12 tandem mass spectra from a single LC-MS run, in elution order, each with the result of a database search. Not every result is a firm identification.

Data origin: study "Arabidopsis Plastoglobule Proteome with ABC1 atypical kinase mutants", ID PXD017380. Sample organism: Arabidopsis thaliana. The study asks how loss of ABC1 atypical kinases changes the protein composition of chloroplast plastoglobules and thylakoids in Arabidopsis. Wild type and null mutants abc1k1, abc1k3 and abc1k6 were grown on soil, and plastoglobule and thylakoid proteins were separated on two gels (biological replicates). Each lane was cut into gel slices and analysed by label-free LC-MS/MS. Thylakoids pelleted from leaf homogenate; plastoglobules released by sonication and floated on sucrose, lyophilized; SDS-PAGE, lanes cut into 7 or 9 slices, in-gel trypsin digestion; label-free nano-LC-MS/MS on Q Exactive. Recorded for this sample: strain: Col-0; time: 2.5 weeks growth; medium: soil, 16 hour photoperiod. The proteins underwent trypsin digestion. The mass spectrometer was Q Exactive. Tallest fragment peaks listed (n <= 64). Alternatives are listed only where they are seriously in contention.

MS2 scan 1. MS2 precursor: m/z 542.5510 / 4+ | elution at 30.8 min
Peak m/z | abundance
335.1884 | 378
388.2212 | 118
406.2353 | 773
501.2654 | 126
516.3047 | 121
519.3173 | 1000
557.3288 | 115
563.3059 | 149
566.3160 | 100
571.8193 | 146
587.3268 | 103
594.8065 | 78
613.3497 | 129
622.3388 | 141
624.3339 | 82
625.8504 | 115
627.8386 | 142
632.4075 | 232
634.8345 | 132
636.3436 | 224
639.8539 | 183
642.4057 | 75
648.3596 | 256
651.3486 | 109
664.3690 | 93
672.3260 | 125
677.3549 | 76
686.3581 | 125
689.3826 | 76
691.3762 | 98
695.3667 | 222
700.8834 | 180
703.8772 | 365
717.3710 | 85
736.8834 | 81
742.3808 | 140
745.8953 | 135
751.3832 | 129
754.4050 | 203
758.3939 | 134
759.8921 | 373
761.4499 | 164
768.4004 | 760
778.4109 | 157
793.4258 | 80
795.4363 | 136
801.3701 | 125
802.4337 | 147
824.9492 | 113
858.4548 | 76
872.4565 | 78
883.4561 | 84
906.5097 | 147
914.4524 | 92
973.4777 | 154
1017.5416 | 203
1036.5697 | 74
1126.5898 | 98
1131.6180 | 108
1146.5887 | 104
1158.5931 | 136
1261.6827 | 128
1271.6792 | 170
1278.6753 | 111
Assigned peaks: y5 (519.3173), y4 (406.2353), b12^2 (768.4004), y3 (335.1884), b12-17^2 (759.8921), b11^2 (703.8772), y6 (632.4075), b11-17^2 (695.3667), b10^2 (639.8539), y7 (761.4499), b6 (778.4109), b7 (906.5097), y11-18^2 (622.3388), y11 (1261.6827), y4-18 (388.2212), b13^2 (824.9492), b10 (1278.6753), b9 (1131.6180), b9^2 (566.3160), b5 (664.3690), y17^3 (689.3826), y9 (1036.5697)
Candidate peptides:
- TYLK(+57.02)TNKPQFQEIIASTK, probability 0.55
- (+57.02)-TYLKTNKPQFQEIIASTK, probability 0.15
The doubt is over which residue is modified.

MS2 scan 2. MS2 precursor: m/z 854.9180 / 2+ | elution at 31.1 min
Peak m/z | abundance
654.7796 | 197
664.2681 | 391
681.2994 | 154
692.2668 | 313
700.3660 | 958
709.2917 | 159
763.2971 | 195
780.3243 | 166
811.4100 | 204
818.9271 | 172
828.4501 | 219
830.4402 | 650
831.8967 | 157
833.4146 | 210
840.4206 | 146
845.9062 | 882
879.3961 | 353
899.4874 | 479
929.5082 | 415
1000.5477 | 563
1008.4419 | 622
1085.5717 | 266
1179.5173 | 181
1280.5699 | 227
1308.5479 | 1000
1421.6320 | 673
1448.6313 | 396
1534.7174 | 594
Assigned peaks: b12 (1308.5479), p-18^2 (845.9062), b13 (1421.6320), y7 (830.4402), b9 (1008.4419), b14 (1534.7174), y9 (1000.5477), y8 (929.5082), b8 (879.3961), b6-17 (692.2668), b12^2 (654.7796), b7-17 (763.2971), b11 (1179.5173), b7 (780.3243), b6 (709.2917)
Candidate peptides:
- NEGRDLAVEGNEIIR with an aluminium ion in place of three protons (+23.958 Da) (unlocalised), probability 0.90

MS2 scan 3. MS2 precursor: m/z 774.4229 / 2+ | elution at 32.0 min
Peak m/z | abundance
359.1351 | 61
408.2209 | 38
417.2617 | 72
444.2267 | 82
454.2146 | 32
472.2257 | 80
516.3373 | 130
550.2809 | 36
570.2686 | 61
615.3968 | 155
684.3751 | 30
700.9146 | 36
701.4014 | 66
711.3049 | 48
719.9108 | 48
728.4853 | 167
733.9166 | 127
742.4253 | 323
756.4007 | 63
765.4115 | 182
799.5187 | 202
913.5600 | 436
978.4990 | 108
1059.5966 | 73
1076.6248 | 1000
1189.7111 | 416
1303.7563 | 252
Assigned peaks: y9 (1076.6248), y8 (913.5600), y10 (1189.7111), p-64^2 (742.4253), y11 (1303.7563), y7 (799.5187), p-18^2 (765.4115), y6 (728.4853), y5 (615.3968), a4 (444.2267), b4 (472.2257), y9-17 (1059.5966), y3 (417.2617), b3 (359.1351), y12^2 (700.9146), b4-18 (454.2146)
Candidate peptides:
- M(+15.99)PNIYNALVVK(+57.02)GR, probability 0.70

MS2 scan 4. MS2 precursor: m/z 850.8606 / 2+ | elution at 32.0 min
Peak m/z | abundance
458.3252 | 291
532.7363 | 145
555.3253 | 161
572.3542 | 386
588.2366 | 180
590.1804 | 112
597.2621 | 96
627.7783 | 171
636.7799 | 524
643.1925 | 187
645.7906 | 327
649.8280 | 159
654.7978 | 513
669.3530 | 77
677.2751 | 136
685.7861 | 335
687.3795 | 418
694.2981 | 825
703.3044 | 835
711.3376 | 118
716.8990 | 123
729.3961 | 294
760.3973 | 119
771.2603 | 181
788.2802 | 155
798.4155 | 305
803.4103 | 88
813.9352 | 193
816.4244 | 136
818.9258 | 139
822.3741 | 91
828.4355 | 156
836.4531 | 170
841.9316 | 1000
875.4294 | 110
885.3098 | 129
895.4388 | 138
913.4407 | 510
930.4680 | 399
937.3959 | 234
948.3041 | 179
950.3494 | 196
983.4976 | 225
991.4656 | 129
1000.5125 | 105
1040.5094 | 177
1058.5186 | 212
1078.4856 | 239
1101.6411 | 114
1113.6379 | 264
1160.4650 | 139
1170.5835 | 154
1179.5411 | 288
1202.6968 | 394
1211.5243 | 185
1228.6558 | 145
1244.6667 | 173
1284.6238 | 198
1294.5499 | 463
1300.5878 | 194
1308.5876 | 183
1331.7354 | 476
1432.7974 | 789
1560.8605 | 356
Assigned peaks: y12-17^2 (703.3044), y11^2 (654.7978), y8-17 (913.4407), y6 (687.3795), y8 (930.4680), y5 (572.3542), y11-18^2 (645.7906), y7-18 (798.4155), y9 (1058.5186), b5 (643.1925), y10 (1211.5243), y11 (1308.5876), b6 (771.2603), y9-18 (1040.5094), y5-17 (555.3253), y7 (816.4244), b7 (885.3098), y10-18^2 (597.2621)
Candidate peptides:
- DYNPEQNEDNVLAR with an aluminium ion in place of three protons (+23.958 Da) (unlocalised), probability 0.90

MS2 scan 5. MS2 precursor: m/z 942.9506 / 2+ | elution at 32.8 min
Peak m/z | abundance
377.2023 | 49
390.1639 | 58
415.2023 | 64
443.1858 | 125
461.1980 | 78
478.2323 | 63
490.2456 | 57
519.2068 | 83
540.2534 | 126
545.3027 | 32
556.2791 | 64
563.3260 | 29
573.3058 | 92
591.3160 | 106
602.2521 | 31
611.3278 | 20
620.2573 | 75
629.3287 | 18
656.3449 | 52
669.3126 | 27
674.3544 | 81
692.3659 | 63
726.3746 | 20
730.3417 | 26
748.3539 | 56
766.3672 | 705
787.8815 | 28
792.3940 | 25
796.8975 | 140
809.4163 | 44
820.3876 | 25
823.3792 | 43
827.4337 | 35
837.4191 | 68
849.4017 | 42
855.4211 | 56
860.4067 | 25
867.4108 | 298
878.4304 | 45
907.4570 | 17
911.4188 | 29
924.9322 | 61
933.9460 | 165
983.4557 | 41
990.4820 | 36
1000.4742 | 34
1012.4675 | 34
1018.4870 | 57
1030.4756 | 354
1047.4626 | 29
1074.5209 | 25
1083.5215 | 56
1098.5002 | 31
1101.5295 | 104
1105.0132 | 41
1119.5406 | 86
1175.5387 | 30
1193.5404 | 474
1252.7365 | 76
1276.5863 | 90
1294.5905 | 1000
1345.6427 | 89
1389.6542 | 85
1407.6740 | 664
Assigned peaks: no ion series assigned
Candidate peptides: unidentified

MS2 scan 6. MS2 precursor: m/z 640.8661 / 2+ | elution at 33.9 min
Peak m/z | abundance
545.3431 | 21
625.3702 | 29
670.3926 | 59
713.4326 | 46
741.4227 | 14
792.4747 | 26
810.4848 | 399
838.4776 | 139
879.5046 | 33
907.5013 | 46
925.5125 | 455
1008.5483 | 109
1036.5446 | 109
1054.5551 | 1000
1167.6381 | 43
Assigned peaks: y10 (1054.5551), y9 (925.5125), y8 (810.4848), y10-18 (1036.5446), y9-18 (907.5013), y7 (713.4326), y11 (1167.6381), y6-17 (625.3702), y8-18 (792.4747), y5 (545.3431)
Candidate peptides:
- LIES(+27.99)PAPGIISR, probability 0.90
Error: +3.2 ppm
Order not fixed by the main ion series: A6-P7, G8-R12

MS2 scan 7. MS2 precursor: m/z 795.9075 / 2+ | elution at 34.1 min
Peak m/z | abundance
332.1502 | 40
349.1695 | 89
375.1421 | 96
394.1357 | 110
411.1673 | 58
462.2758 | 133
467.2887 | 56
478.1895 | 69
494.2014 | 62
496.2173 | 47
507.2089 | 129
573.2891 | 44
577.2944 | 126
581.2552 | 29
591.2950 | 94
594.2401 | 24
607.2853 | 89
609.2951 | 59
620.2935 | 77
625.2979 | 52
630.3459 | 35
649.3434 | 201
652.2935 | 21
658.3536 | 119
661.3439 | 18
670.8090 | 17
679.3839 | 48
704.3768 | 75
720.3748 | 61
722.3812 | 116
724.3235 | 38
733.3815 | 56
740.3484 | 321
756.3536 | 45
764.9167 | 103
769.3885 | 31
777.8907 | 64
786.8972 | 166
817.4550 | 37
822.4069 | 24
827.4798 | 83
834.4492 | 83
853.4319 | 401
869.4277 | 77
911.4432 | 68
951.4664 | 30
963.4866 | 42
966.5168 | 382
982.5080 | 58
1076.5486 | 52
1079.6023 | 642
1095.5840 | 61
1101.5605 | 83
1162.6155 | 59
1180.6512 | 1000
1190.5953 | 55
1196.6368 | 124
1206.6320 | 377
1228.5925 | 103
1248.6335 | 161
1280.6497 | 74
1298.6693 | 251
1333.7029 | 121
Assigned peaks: y10 (1180.6512), y9 (1079.6023), y7 (853.4319), y8 (966.5168), y6 (740.3484), p-18^2 (786.8972), internal IYDD (507.2089), y11 (1333.7029), y11-18^2 (658.3536), y12-18^2 (722.3812), b3-17 (394.1357), b5-18 (607.2853), b4-18 (494.2014), b6-18 (720.3748), b3 (411.1673), b5 (625.2979)
Candidate peptides:
- EQH(+15.99)TLIIYDDLSK, probability 0.75

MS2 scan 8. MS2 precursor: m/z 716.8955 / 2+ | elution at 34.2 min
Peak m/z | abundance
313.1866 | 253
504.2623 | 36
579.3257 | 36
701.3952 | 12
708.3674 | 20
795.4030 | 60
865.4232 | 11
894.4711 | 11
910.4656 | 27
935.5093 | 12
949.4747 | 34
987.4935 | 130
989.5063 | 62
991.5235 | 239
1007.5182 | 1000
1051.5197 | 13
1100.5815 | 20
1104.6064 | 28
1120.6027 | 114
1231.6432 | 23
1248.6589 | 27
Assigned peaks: y9 (1007.5182), b3 (313.1866), y10 (1120.6027), y9-18 (989.5063), y7 (795.4030), y5 (579.3257), y9^2 (504.2623), y11 (1248.6589), y11-17 (1231.6432), y6 (708.3674), y8 (894.4711)
Candidate peptides:
- IAQIP(+15.99)VSEAYLGR, probability 0.75

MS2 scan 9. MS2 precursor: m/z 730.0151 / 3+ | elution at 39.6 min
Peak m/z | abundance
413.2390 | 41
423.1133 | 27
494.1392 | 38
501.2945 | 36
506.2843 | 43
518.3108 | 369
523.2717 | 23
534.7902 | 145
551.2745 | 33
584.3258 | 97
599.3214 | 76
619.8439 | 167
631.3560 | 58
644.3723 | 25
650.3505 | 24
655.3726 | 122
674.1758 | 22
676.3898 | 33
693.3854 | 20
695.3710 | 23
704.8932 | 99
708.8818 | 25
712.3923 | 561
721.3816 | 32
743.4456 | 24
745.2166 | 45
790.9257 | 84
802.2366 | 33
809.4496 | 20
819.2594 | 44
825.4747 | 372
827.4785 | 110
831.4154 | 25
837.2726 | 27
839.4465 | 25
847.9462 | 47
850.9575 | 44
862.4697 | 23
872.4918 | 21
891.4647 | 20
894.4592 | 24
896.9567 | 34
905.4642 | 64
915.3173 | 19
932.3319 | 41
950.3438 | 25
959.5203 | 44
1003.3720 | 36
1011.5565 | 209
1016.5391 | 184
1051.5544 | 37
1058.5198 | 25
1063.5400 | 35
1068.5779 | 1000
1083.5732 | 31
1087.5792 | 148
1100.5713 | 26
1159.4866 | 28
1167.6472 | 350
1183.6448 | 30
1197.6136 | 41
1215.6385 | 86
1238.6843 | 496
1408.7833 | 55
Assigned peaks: y9 (1068.5779), y6 (712.3923), y11 (1238.6843), y7 (825.4747), y4 (518.3108), y10 (1167.6472), y8 (1011.5565), y11^2 (619.8439), y9^2 (534.7902), y5 (655.3726), y13^2 (704.8932), y10^2 (584.3258), y15^2 (790.9257), y17^2 (905.4642), y13 (1408.7833), y16^2 (847.9462), b9-18 (819.2594), y8^2 (506.2843), b10-18 (932.3319), y7^2 (413.2390), y9-17 (1051.5544), b11-18 (1003.3720), y17-17^2 (896.9567), y12^2 (676.3898), b13-18 (1159.4866), b9 (837.2726), b10 (950.3438), y6-17 (695.3710)
Candidate peptides:
- AGSM(+31.99)DNGDGIAVGWLGHPVFR, probability 0.85
Error: +3.1 ppm
Order not fixed by the main ion series: A1-M4, G7-D8, P18-R21

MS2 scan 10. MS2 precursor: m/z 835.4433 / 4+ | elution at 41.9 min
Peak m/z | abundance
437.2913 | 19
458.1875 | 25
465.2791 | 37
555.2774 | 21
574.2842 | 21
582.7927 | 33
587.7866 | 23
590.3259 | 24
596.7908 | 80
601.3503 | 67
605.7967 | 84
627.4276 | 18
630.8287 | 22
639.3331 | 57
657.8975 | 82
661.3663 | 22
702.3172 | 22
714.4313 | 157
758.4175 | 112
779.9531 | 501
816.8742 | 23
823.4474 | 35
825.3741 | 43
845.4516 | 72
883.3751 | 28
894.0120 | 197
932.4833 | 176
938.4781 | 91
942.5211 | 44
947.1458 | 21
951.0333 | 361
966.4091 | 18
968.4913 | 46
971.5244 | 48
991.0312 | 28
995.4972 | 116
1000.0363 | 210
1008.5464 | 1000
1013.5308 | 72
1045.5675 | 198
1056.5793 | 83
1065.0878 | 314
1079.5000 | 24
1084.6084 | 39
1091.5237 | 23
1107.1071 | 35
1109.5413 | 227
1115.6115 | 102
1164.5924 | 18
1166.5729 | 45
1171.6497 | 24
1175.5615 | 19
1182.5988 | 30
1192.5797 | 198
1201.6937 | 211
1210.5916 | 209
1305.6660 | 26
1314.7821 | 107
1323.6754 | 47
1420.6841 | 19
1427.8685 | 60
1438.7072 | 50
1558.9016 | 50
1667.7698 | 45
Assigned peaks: no ion series assigned
Candidate peptides: unassigned

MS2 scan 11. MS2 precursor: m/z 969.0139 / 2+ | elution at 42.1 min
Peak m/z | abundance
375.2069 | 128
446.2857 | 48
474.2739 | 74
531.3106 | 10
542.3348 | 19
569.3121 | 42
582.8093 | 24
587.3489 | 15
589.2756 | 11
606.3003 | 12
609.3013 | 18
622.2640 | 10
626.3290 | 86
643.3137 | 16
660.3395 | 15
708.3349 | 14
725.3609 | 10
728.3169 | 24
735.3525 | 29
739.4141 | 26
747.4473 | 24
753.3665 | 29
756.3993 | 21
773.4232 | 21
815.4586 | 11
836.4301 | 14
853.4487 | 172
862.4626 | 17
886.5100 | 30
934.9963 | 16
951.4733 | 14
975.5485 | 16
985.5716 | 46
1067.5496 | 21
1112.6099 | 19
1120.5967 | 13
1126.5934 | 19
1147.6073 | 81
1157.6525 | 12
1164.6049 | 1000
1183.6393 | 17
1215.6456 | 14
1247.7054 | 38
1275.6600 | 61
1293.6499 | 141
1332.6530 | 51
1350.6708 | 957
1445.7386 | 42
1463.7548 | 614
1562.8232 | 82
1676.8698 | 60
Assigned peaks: y11 (1164.6049), y13 (1350.6708), y14 (1463.7548), y8 (853.4487), y12 (1293.6499), b3 (375.2069), y6 (626.3290), y15 (1562.8232), b4 (474.2739), y16 (1676.8698), y13-18 (1332.6530), y14-18 (1445.7386), y5 (569.3121), y7 (739.4141), y11^2 (582.8093), y10 (1067.5496), b7 (773.4232), b7-17 (756.3993), y6-17 (609.3013), y8-17 (836.4301)
Candidate peptides:
- IFNVLGEPVDNLGPVD(-18.01)TR, probability 0.75
- IFNVLGEPVDNLGPVDT(-18.01)R, probability 0.10
The doubt is over which residue is modified.

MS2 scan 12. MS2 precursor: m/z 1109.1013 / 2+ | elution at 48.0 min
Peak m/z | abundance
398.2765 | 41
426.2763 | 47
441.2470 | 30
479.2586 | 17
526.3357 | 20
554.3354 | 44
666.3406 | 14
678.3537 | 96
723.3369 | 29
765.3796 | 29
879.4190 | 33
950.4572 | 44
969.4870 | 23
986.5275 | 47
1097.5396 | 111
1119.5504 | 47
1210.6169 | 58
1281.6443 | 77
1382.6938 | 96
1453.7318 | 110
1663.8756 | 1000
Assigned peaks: y16 (1663.8756), y10 (1097.5396), y14 (1453.7318), y13 (1382.6938), y6 (678.3537), y12 (1281.6443), y11 (1210.6169), b5 (426.2763), b6 (554.3354), y9 (950.4572), a5 (398.2765), y8 (879.4190), y7 (765.3796), a6 (526.3357)
Candidate peptides:
- AGLALQPIATALFANSPFTEGK, probability 0.99
Error: +1.8 ppm
Order not fixed by the main ion series: A1-L5, P7-I8, P17-K22